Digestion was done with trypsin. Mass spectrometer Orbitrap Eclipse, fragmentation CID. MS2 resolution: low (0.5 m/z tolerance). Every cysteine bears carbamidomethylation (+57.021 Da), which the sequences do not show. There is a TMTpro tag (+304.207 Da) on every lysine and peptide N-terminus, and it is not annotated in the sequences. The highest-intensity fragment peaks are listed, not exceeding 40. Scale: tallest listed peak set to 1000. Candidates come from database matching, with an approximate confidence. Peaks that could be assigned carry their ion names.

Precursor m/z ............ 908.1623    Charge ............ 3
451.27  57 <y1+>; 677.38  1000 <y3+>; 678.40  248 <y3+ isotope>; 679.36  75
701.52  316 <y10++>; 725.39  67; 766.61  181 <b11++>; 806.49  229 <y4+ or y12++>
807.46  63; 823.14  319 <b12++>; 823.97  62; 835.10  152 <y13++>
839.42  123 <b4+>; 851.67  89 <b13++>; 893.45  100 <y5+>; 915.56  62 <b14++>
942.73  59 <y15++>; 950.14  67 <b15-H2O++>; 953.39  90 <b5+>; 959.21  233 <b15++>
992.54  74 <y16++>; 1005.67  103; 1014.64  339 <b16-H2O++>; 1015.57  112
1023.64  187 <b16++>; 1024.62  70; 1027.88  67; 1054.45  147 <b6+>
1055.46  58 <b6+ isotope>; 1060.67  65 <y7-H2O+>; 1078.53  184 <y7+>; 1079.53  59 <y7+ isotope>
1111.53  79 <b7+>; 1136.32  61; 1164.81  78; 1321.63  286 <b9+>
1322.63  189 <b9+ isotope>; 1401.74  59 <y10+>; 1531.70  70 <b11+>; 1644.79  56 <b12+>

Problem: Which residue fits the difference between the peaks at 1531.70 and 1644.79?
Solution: Measured gap 113.09 versus residue mass 113.08: a match to leucine or isoleucine (L/I).

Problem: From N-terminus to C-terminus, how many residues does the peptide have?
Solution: Length: 19 residues.

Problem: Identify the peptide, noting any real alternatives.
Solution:
1. FCQVNTGPLPLLGQSEPEK (confident, 99%)

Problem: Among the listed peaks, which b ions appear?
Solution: b4, b5, b6, b7, b9, b11, b12, b13, b14, b15 and b16.

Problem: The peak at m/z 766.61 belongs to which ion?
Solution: The identity of the m/z 766.61 peak is b11++: the first 11 residues (FCQVNTGPLPL), charge 2+.